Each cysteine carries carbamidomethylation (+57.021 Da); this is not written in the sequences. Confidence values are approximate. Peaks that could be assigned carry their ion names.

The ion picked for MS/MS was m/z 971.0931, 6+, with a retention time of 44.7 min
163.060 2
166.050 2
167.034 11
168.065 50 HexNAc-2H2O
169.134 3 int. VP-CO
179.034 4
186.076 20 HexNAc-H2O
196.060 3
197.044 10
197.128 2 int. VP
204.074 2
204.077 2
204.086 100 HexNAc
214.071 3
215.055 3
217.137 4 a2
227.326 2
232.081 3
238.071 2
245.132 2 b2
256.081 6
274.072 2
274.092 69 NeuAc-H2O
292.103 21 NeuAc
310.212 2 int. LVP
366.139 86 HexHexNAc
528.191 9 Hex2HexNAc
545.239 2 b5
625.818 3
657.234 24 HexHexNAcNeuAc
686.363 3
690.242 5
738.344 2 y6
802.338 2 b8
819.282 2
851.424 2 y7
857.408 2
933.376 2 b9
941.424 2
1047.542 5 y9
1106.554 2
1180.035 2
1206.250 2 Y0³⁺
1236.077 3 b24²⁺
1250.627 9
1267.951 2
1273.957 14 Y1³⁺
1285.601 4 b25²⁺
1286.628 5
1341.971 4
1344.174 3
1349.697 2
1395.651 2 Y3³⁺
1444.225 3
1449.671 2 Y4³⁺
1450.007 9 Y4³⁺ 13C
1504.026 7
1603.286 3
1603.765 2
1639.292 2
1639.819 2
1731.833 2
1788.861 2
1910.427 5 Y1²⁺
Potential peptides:
1) IMNGEADAMSLDGGFVYIAGKCGLVPVLAENYN[+2204.7724]K	90%
Mods: an N-glycan of composition HexNAc4Hex5NeuAc2 on N33
Monoisotopic mass: 5820.5136 Da
Share of listed intensity explained: 79%
Bonds covered: 8 of 33
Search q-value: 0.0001
Precursor neutral mass: 5820.515 Da

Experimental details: Sample conditions: material: plasma. For digestion, trypsin was used. Fragmentation method: HCD.